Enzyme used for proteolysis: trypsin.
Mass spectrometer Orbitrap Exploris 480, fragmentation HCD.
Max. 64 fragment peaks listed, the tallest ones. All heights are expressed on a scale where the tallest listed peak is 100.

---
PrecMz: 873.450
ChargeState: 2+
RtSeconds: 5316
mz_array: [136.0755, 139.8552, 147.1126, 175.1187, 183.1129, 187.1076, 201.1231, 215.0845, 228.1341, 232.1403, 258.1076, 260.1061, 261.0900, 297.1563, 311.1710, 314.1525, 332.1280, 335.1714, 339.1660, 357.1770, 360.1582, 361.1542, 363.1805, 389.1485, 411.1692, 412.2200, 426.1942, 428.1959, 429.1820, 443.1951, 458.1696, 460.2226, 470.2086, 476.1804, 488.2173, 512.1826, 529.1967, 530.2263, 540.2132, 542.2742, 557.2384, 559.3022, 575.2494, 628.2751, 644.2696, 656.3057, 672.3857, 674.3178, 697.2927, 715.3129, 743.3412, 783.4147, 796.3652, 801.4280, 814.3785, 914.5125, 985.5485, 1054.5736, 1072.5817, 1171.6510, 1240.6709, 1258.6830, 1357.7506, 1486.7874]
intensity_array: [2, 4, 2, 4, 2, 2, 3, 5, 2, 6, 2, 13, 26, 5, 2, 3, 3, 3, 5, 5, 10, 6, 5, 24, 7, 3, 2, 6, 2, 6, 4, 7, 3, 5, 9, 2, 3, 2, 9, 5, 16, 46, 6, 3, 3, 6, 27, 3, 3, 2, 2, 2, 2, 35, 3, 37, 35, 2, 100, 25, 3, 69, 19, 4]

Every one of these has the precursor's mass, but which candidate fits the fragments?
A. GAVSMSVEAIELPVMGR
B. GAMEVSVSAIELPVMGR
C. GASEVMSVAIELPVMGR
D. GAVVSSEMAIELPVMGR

(B)

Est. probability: 99%
Interpreted peaks: 175.1187 [y1], 187.1076 [internal VS], 232.1403 [y2], 260.1061 [b3], 261.0900 [internal ME], 332.1280 [internal AME], 360.1582 [internal MEV], 361.1542 [a4], 363.1805 [y3], 389.1485 [b4], 460.2226 [a5], 470.2086 [b5-H2O], 488.2173 [b5], 542.2742 [y5-NH3], 557.2384 [b6-H2O], 559.3022 [y5], 575.2494 [b6], 656.3057 [b7-H2O], 672.3857 [y6], 674.3178 [b7], 743.3412 [b8-H2O], 783.4147 [y7-H2O], 801.4280 [y7], 814.3785 [b9-H2O], 914.5125 [y8], 985.5485 [y9], 1054.5736 [y10-H2O], 1072.5817 [y10], 1171.6510 [y11], 1240.6709 [y12-H2O], 1258.6830 [y12], 1357.7506 [y13], 1486.7874 [y14]